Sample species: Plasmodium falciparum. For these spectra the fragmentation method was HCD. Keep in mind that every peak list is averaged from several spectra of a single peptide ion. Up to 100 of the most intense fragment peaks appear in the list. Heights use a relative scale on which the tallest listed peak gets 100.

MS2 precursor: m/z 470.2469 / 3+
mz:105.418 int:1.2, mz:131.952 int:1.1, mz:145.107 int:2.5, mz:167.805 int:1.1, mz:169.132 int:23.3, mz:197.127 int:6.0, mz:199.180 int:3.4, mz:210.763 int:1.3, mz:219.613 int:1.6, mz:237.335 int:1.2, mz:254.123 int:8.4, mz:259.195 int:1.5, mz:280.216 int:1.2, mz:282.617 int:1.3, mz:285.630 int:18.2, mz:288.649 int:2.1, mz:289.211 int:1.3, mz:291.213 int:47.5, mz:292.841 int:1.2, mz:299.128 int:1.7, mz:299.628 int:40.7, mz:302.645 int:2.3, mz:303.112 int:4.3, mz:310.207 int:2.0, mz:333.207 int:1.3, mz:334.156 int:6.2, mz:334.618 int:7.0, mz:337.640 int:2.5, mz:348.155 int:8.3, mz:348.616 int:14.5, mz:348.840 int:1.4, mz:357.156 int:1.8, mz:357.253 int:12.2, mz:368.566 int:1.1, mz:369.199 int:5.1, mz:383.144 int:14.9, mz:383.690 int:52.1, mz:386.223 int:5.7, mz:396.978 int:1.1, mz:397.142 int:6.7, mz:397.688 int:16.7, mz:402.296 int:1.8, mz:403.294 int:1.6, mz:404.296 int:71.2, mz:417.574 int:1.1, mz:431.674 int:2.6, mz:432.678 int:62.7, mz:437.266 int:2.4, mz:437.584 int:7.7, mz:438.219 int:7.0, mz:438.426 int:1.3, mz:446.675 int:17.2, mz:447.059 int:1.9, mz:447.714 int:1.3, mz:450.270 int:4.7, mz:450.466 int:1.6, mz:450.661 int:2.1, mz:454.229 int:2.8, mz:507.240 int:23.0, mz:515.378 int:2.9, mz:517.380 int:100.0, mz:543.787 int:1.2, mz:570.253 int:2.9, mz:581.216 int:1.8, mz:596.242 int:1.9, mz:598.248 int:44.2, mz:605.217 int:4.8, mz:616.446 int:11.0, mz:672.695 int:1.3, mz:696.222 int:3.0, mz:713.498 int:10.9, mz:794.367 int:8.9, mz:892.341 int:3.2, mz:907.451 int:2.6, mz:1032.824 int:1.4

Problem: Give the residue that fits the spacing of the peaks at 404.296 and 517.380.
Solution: The residue mass of leucine or isoleucine (L/I) is 113.084, which matches the gap of 113.084.

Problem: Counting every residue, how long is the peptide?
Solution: It contains 9 residues.

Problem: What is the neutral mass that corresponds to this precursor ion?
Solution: It comes to 1407.719 Da, via (m/z − 1.00728) × 3.

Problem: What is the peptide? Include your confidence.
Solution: [iTRAQ4plex]-SHS[Phospho]C[Carbamidomethyl]PVLIK[iTRAQ4plex] (0.90); or [iTRAQ4plex]-S[Phospho]HSC[Carbamidomethyl]PVLIK[iTRAQ4plex] (0.10)
These differ only in where the modification sits.

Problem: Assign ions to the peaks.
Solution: intact tag (145.107), int(PV-CO) (169.132), int(PV) (197.127), b3-H3PO4^2 (219.613), y3^2 (259.195), y1 (291.213), b4-H3PO4^2 (299.628), int(PVL) (310.207), b5-H3PO4^2 (348.155), b4^2 (348.616), int(C[Carbamidomethyl]PV) (357.156), y5^2 (357.253), b2 (369.199), b5^2 (397.142), b6-H3PO4^2 (397.688), y2 (404.296), y6^2 (437.266), prec-H3PO4^3 (437.584), b3-H3PO4 (438.219), b6^2 (446.675), b7-H3PO4^2 (454.229), y3 (517.380), b4-H3PO4 (598.248), y4 (616.446), b4 (696.222), y5 (713.498), b6-H3PO4 (794.367), b6 (892.341), b7-H3PO4 (907.451)

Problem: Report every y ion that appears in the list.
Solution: y1, y2, y3, y4, y5 and y6.